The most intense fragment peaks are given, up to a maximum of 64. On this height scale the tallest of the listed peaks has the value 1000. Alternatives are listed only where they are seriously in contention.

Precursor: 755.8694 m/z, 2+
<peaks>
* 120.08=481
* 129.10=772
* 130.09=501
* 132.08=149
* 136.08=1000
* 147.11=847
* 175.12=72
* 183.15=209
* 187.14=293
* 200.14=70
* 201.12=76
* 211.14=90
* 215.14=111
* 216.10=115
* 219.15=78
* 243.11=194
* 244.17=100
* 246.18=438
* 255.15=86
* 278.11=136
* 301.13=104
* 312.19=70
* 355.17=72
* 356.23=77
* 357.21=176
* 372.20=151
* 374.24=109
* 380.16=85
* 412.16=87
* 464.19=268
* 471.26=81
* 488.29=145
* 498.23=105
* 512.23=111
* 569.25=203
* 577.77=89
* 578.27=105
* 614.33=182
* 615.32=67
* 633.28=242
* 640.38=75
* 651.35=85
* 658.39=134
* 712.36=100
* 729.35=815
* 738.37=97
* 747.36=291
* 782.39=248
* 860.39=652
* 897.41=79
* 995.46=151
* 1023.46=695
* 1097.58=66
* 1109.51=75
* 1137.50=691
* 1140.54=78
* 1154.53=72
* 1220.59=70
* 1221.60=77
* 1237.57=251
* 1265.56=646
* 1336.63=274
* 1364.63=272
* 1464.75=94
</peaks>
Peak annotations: y(1) +K 147.11, y(2) +V 246.18, y(3) +Q 374.24, y(4) +N 488.29, y(5) +Y 651.35, y(6) +M 782.39, y(7) +D 897.41, b(2) +SQ 216.10, b(3) +R 372.20, b(5) +LE 614.33, b(6) +D 729.35, b(7) +M 860.39, b(8) +Y 1023.46, b(8)²⁺ 512.23, b(9) +N 1137.50, b(9)²⁺ 569.25, b(10) +Q 1265.56, b(10)²⁺ 633.28, b(11) +V 1364.63, y(1)-H2O 129.10, y(1)-NH3 130.09, y(3)-H2O 356.23, y(3)-NH3 357.21, y(4)-NH3 471.26, a(8) 995.46, a(9) 1109.51, a(10) 1237.57, a(11) 1336.63, p-NH3²⁺ 747.36, int NQ 243.11, int YN 278.11, immonium Y 136.08
Rank 1: SQRLEDMYNQVK
Estimated confidence: 0.99
PTMs: none | Monoisotopic mass: 1509.7246 Da | Precursor mass error: -0.2 ppm | Intensity explained: 74% | Bond coverage: 9 of 11 | Organism: Dicentrarchus labrax | Measured neutral mass: 1509.724 Da | Cleavage: one end was not made by the enzyme

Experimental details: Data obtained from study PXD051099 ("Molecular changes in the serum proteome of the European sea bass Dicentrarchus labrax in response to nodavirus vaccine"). The sample material stems from Dicentrarchus labrax. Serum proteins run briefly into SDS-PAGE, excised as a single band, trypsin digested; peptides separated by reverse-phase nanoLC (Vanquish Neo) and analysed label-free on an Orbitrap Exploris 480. The sample: material: blood serum. The digestion used trypsin. Measurements were performed with Orbitrap Exploris 480 as the instrument.